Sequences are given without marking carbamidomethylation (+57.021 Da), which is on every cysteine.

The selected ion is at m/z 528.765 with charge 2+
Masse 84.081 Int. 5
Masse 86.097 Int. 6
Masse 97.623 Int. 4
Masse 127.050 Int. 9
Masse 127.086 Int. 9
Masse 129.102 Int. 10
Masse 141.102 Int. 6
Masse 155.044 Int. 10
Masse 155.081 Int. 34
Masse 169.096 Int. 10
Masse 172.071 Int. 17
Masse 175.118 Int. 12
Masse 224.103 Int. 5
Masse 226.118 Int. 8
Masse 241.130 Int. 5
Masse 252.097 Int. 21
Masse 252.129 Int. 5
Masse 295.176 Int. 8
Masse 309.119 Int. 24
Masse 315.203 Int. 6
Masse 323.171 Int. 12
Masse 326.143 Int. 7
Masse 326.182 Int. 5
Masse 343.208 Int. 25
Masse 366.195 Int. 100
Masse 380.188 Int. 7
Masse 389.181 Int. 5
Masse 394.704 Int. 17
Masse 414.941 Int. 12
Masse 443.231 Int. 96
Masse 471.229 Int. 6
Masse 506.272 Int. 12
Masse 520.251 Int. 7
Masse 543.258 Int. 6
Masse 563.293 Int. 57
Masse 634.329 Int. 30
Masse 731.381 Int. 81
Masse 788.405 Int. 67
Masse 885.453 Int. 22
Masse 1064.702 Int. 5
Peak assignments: 366.195 is y7^2+ | 443.231 is y9^2+ | 731.381 is y7 | 788.405 is y8 | 563.293 is y5 | 155.081 is int. PG | 634.329 is y6 | 343.208 is y3 | 309.119 is b4-NH3 | 885.453 is y9 | 252.097 is b3-NH3 | 394.704 is y8^2+ | 172.071 is b2 | 506.272 is y4 | 175.118 is y1 | 323.171 is int. PGPA | 169.096 is int. PA | 155.044 is b2-NH3 | 127.086 is int. PG-CO | 226.118 is int. GPA | 520.251 is parent-NH3^2+ | 326.143 is b4 | 543.258 is int. PGPAGY | 141.102 is int. PA-CO | 241.130 is a3 | 389.181 is int. PAGY | 326.182 is y3-NH3
Call: GNPGPAGYPAR
Probability: 99%
Molecular formula: C46H69N15O14 | Calculated mass: 1055.5148 Da | Cleavages seen: 8 of 10 | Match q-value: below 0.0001 | Protein match: Spore coat protein (BATR1942_08430, A0ABM5LY15)

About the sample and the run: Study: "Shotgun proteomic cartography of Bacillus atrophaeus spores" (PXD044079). The sample originates from Bacillus atrophaeus ATCC 9372. Recorded for this sample: strain: ATCC 9372; material: spores; extract: SDS-PAGE single band, trypsin digest. Proteolysis: trypsin. The instrument used was Q Exactive HF.